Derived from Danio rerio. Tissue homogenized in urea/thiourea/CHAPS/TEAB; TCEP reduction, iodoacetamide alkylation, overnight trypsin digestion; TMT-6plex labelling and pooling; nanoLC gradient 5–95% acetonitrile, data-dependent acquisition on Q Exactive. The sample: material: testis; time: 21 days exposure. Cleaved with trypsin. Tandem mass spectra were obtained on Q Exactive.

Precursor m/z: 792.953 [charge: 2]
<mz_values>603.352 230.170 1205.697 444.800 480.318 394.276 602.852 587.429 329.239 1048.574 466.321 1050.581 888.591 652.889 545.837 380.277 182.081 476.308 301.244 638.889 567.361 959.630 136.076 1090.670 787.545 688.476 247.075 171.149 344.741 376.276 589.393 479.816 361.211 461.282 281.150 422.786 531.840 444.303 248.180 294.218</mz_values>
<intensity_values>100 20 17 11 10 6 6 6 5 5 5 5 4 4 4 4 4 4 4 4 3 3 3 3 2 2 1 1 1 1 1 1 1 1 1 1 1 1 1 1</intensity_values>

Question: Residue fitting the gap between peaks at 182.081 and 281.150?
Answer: Subtraction gives 99.069, which matches the residue mass of valine (V) (99.068).

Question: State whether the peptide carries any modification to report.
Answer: Yes. To be listed: a TMT 6/10/11-plex tag on the N-terminus and a TMT 6/10/11-plex tag on K1.

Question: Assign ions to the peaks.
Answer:
136.076,imm Y
182.081,y1
230.170,intact tag
247.075,MD internal
281.150,y2
480.318,b5++
545.837,b6++
587.429,b1
603.352,b7++
652.889,b8++
688.476,b2
787.545,b3
888.591,b4
959.630,b5
1090.670,b6
1205.697,b7

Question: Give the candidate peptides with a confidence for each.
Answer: (+229.16)-K(+229.16)TVTAMDVVY (prob. 99%)